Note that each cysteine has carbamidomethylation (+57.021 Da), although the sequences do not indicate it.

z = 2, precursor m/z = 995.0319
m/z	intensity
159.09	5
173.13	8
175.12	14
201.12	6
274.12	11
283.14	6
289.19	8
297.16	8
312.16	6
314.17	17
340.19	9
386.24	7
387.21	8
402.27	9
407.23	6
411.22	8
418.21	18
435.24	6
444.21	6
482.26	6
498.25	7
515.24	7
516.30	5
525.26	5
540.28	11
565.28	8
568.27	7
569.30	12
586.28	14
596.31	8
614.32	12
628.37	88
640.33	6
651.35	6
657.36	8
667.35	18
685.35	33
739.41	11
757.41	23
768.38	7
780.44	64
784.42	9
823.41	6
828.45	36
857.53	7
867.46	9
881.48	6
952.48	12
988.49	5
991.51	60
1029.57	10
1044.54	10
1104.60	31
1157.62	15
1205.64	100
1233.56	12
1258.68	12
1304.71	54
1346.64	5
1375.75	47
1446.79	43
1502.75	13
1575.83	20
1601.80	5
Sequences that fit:
- VGGSLEAAVTLYAEPELAAK - secure
PTMs: none
Elemental formula: C89H145N21O30
Monoisotopic mass: 1988.0466 Da
Precursor mass error: +1.3 ppm
Share of listed intensity explained: 64%
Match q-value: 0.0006
Source protein: Isoleucine--tRNA ligase (ileS, A0A7H8U9I7)
Protein's organism: Enterobacter cloacae
Precursor neutral mass: 1988.049 Da
Stretches of unproven order: V1-L5, P15-E16, A18-K20
Peak assignments:
- y3, 289.19
- y4, 402.27
- y6, 628.37
- y7, 757.41
- y8, 828.45
- y9, 991.51
- y10, 1104.60
- y11, 1205.64
- y12, 1304.71
- y13, 1375.75
- y14, 1446.79
- y15, 1575.83
- b7, 614.32
- b8, 685.35
- b9, 784.42
- y2-NH3, 201.12
- y7-H2O, 739.41
- b4-H2O, 283.14
- b6-H2O, 525.26
- b7-H2O, 596.31
- b8-H2O, 667.35
- b10-H2O, 867.46
- a8, 657.36
- int. LEA, 314.17
- int. PEL, 340.19
- int. PELA, 411.22
- int. PELAA, 482.26

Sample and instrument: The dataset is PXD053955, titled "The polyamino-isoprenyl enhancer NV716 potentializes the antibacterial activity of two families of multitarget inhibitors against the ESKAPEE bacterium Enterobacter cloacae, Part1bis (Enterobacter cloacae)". organism=Enterobacter cloacae. For digestion, trypsin was used. Measured on Q Exactive Plus. The software merged each recognised isotope cluster into one peak at charge 1.